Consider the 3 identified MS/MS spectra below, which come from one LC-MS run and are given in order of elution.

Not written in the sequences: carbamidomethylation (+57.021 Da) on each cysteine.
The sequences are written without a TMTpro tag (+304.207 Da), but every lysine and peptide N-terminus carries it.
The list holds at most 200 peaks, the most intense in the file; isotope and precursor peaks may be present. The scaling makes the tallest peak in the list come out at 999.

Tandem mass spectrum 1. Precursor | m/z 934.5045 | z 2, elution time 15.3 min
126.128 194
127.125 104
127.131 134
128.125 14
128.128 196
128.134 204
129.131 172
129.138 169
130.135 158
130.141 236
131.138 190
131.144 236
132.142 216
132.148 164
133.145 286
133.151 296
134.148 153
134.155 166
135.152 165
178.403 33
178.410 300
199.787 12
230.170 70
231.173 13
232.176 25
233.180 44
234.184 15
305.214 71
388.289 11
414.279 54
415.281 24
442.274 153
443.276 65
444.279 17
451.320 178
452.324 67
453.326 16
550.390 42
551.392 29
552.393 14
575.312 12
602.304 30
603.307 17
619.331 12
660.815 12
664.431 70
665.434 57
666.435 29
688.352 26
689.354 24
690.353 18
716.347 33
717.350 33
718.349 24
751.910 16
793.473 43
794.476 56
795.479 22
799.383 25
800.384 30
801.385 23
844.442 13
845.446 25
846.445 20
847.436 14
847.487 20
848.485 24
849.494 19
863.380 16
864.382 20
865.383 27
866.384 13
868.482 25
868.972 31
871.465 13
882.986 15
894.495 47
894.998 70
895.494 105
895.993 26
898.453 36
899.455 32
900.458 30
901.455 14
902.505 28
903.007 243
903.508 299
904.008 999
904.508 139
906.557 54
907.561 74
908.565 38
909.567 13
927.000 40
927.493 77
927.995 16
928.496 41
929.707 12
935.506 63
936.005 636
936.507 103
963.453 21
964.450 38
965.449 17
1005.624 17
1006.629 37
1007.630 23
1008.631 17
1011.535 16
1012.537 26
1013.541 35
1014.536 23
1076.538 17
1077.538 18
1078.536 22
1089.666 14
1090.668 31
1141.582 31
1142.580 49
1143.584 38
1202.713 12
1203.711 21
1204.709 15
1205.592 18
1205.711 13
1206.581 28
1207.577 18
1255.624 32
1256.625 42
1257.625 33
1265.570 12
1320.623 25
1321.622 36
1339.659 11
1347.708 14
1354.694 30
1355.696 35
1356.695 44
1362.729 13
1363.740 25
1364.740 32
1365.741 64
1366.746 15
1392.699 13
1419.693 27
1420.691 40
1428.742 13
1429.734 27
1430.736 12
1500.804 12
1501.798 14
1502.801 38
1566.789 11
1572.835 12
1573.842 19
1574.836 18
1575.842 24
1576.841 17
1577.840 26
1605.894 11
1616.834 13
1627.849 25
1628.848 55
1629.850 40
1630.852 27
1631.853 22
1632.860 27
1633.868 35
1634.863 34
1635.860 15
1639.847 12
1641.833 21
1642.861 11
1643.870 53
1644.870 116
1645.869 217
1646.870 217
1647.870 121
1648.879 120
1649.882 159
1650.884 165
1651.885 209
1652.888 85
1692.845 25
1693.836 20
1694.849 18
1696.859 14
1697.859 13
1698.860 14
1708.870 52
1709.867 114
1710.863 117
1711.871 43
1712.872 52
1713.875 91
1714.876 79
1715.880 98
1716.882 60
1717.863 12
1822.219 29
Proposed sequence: HCNM[Oxidation]VLENVK (high)
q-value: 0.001
Organism: Homo sapiens
Measured neutral mass: 1866.994 Da
Fragment annotation: 133.151 is reporter | 133.145 is reporter | 130.141 is reporter | 131.144 is reporter | 132.142 is reporter | 128.134 is reporter | 128.128 is reporter | 126.128 is reporter | 131.138 is reporter | 451.320 is y1 | 129.131 is reporter | 129.138 is reporter | 134.155 is reporter | 135.152 is reporter | 132.148 is reporter | 130.135 is reporter | 134.148 is reporter | 442.274 is b1 | 127.131 is reporter | 127.125 is reporter | 305.214 is cleaved tag | 664.431 is y3 | 452.324 is y1+i | 443.276 is b1+i | 665.434 is y3+i | 906.557 is y5 | 414.279 is a1 | 793.473 is y4 | 550.390 is y2 | 898.453 is b5-CH4SO | 716.347 is b3 | 899.455 is b5-CH4SO+i | 602.304 is b2 | 900.458 is b5-CH4SO+2i | 551.392 is y2+i | 666.435 is y3+2i | 902.505 is precursor-CH4SO²⁺ | 688.352 is a3 | 799.383 is b4-CH4SO | 415.281 is a1+i | 603.307 is b2+i | 444.279 is b1+2i | 1005.624 is y6 | 1011.535 is b6-CH4SO | 453.326 is y1+2i | 863.380 is b4 | 552.393 is y2+2i | 901.455 is b5-CH4SO+3i | 128.125 is reporter | 1362.729 is y9-CH4SO | 1202.713 is y8-CH4SO

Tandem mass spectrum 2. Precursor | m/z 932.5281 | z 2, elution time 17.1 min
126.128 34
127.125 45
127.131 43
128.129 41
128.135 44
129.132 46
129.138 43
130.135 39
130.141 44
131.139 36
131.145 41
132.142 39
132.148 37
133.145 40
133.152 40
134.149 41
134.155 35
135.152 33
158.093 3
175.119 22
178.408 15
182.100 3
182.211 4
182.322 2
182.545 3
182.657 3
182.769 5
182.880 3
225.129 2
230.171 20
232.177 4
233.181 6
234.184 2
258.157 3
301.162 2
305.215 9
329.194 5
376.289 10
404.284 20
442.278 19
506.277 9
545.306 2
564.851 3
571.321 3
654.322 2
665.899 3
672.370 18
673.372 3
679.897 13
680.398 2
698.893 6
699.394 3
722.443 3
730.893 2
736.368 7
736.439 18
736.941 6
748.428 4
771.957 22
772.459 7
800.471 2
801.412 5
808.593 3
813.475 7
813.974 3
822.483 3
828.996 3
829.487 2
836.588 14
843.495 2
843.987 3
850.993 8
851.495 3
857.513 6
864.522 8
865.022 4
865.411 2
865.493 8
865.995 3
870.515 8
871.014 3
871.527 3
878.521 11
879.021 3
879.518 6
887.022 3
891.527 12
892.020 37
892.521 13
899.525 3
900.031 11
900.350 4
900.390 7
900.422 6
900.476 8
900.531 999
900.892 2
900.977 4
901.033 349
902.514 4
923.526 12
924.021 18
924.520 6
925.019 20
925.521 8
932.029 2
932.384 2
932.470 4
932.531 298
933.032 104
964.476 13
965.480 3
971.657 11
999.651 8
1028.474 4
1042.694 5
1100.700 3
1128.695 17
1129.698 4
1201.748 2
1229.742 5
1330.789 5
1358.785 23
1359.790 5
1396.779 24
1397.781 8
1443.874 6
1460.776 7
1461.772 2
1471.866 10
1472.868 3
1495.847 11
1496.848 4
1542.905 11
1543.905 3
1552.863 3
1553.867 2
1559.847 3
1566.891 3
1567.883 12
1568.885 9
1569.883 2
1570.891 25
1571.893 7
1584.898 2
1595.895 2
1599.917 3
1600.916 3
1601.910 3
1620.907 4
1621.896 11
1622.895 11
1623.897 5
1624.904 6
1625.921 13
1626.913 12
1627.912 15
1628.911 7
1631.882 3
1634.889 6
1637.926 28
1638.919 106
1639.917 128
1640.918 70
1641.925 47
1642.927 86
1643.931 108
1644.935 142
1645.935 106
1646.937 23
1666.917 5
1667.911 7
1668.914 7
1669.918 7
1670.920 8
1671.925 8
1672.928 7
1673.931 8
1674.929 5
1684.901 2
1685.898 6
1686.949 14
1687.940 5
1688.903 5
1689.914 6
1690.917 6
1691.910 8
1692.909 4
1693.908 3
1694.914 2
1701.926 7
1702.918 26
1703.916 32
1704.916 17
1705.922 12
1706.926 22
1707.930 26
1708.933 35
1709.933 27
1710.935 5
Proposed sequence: VKYETELAM[Oxidation]R (high)
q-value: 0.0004
Organism: Homo sapiens
Measured neutral mass: 1863.042 Da
Fragment annotation: 900.531 is precursor-CH4SO²⁺ | 901.033 is precursor-CH4SO²⁺+i | 932.531 is precursor²⁺ | 933.032 is precursor²⁺+i | 129.132 is reporter | 127.125 is reporter | 130.141 is reporter | 128.135 is reporter | 129.138 is reporter | 127.131 is reporter | 131.145 is reporter | 134.149 is reporter | 128.129 is reporter | 133.152 is reporter | 133.145 is reporter | 130.135 is reporter | 132.142 is reporter | 132.148 is reporter | 131.139 is reporter | 134.155 is reporter | 126.128 is reporter | 135.152 is reporter | 1396.779 is y9-CH4SO | 1358.785 is b6 | 771.957 is b8²⁺ | 175.119 is y1 | 404.284 is b1 | 442.278 is y4-CH4SO | 672.370 is y6-CH4SO | 924.021 is precursor-NH3²⁺ | 736.439 is b7²⁺ | 1128.695 is b4 | 836.588 is b2 | 679.897 is b6²⁺ | 964.476 is y8-CH4SO | 923.526 is precursor-H2O²⁺ | 971.657 is a3 | 1542.905 is b8 | 376.289 is a1 | 1471.866 is b7 | 506.277 is y4 | 305.215 is cleaved tag | 999.651 is b3 | 1397.781 is y9-CH4SO+i | 736.368 is y6 | 772.459 is b8²⁺+i | 1460.776 is y9 | 1443.874 is a7 | 698.893 is y9-CH4SO²⁺ | 924.520 is precursor-NH3²⁺+i | 736.941 is b7²⁺+i | 801.412 is y7-CH4SO | 1330.789 is a6 | 329.194 is y3-CH4SO | 1359.790 is b6+i | 1229.742 is b5 | 1028.474 is y8 | 1129.698 is b4+i | 1472.868 is b7+i | 1100.700 is a4 | 673.372 is y6-CH4SO+i | 258.157 is y2-CH4SO | 571.321 is y5-CH4SO | 808.593 is a2 | 965.480 is y8-CH4SO+i | 1543.905 is b8+i | 158.093 is y1-NH3 | 699.394 is y9-CH4SO²⁺+i | 1461.772 is y9+i | 1201.748 is a5 | 865.411 is y7 | 730.893 is y9²⁺ | 680.398 is b6²⁺+i

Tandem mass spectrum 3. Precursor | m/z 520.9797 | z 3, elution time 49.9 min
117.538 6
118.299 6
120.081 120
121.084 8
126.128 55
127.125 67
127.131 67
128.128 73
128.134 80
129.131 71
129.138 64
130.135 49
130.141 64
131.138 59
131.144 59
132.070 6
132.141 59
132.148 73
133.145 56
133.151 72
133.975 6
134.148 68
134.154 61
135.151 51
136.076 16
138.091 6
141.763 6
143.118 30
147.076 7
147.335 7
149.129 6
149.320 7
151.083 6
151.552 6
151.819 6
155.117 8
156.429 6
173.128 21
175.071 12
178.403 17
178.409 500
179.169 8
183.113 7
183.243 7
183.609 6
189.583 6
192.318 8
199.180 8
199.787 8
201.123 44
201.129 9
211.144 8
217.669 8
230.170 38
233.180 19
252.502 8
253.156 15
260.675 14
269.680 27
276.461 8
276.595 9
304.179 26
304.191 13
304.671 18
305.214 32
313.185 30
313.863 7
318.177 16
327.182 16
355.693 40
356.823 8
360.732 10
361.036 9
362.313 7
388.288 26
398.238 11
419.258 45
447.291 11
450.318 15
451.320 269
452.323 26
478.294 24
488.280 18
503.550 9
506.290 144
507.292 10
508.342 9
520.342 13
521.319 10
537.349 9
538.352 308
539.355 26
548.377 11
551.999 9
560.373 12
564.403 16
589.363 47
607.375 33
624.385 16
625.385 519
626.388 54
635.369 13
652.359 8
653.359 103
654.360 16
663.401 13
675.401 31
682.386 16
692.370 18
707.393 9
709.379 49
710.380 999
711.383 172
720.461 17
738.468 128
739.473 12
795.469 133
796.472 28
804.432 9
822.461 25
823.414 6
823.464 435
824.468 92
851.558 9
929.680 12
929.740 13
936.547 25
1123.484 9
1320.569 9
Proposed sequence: NSFGILSSK (very high)
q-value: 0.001
Organism: Homo sapiens
Measured neutral mass: 1559.917 Da
Fragment annotation: 710.380 is b4 | 625.385 is y3 | 823.464 is b5 | 538.352 is y2 | 451.320 is y1 | 711.383 is b4+i | 506.290 is b2 | 795.469 is a5 | 738.468 is y4 | 120.081 is imm F | 653.359 is b3 | 824.468 is b5+i | 128.134 is reporter | 132.148 is reporter | 128.128 is reporter | 133.151 is reporter | 129.131 is reporter | 134.148 is reporter | 127.131 is reporter | 127.125 is reporter | 130.141 is reporter | 129.138 is reporter | 134.154 is reporter | 132.141 is reporter | 131.138 is reporter | 131.144 is reporter | 133.145 is reporter | 126.128 is reporter | 626.388 is y3+i | 135.151 is reporter | 130.135 is reporter | 419.258 is b1 | 201.123 is int. LS | 607.375 is y3-H2O | 305.214 is cleaved tag | 796.472 is a5+i | 269.680 is y2²⁺ | 452.323 is y1+i | 539.355 is y2+i | 936.547 is b6 | 478.294 is a2 | 173.128 is int. LS-CO | 692.370 is b4-H2O | 488.280 is b2-H2O | 720.461 is y4-H2O | 682.386 is a4 | 654.360 is b3+i | 260.675 is y2-H2O²⁺ | 520.342 is y2-H2O | 304.191 is y3-H2O²⁺ | 175.071 is int. SS | 739.473 is y4+i | 360.732 is y4-H2O²⁺ | 507.292 is b2+i | 851.558 is y5 | 121.084 is imm F+i | 183.113 is int. LS-H2O | 147.076 is int. SS-CO

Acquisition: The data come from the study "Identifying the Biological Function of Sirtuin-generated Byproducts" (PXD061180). The biological source of the sample is Homo sapiens. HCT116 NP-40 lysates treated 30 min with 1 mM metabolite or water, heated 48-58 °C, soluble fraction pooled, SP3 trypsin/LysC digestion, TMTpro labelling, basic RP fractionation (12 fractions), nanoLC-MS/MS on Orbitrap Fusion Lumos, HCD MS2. Recorded for this sample: strain: HCT116; material: cell lysate; extract: soluble fraction after 48-58 °C heat gradient; multiplexed treatments: water control, O-acetyl-ADP-ribose, ADP-ribose, nicotinamide, NAD, AMP (1 mM each). The protein sample was treated with trypsin for digestion. Mass spectrometer Orbitrap Fusion Lumos, fragmentation HCD.